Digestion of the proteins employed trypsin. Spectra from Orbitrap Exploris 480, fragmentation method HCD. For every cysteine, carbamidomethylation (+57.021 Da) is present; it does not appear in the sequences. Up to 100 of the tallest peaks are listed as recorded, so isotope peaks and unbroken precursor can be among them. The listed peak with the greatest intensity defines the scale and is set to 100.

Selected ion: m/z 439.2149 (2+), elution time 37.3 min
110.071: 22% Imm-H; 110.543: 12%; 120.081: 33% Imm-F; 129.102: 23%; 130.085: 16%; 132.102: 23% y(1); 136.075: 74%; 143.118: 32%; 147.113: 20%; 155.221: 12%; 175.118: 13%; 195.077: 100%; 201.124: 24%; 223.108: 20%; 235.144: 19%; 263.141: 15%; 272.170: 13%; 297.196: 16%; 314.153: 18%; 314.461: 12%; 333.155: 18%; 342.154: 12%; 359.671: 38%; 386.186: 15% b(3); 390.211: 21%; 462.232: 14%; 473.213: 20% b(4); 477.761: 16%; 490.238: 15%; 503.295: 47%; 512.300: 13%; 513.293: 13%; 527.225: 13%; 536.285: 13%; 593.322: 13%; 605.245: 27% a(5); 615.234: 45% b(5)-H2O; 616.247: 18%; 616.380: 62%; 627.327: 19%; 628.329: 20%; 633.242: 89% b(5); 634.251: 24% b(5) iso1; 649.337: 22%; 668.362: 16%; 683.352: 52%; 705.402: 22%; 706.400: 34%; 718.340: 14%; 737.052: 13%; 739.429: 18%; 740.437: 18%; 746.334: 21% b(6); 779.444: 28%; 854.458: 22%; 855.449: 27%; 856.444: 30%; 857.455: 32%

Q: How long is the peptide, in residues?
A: It has 7 residues.

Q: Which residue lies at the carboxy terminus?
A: Leucine or isoleucine [L/I].

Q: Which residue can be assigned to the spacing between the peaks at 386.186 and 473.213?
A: A residue mass of 87.032, that of serine (S), matches the observed gap of 87.027.

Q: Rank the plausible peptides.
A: FTHSCLL, probability 0.85; alternatively other, probability 0.15

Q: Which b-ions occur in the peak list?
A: b3, b4, b5 and b6.